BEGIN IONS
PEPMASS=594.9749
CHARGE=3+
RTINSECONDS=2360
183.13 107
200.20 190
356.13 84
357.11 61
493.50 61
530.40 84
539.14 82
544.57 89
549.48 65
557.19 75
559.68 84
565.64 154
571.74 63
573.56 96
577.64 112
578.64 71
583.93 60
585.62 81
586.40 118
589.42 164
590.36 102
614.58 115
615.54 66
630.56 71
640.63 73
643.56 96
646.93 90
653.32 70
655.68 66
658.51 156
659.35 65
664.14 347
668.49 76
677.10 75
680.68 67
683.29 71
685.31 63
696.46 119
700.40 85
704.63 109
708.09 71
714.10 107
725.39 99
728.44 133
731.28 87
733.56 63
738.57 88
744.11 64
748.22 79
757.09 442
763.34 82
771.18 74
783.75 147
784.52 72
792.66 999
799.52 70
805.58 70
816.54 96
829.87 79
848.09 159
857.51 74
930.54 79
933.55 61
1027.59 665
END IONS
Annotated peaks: {"530.40": "y4", "658.51": "y5 +Q", "816.54": "y7 +SA", "930.54": "y8 +N", "1027.59": "y9 +P", "664.14": "y12++ +GNK", "728.44": "y13++ +E", "757.09": "y14++ +G", "792.66": "y15++ +A", "200.20": "b2 +AQ", "799.52": "y7-NH3", "183.13": "b2-NH3", "589.42": "precursor-H2O+++", "659.35": "y5 iso1"}
Interpretation: AQAGEGNKPNSAQLELR - 99%
PTMs: none
Chemical formula: C73H123N25O27
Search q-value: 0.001
From protein: Pyridoxal kinase (PDXK, A0ABM5FY06)
Residues: 278-294
Neutral mass: 1781.903 Da
Residues the ladder does not order: A1-Q2, G6-K8, S11-A12, L14-R17

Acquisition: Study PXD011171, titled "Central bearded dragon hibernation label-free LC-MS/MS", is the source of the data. The sample under study is from Pogona vitticeps. Proteolysis was carried out with trypsin. The mass spectrometer was Orbitrap Fusion Lumos. The fragment scans are low resolution (about ±0.5 m/z).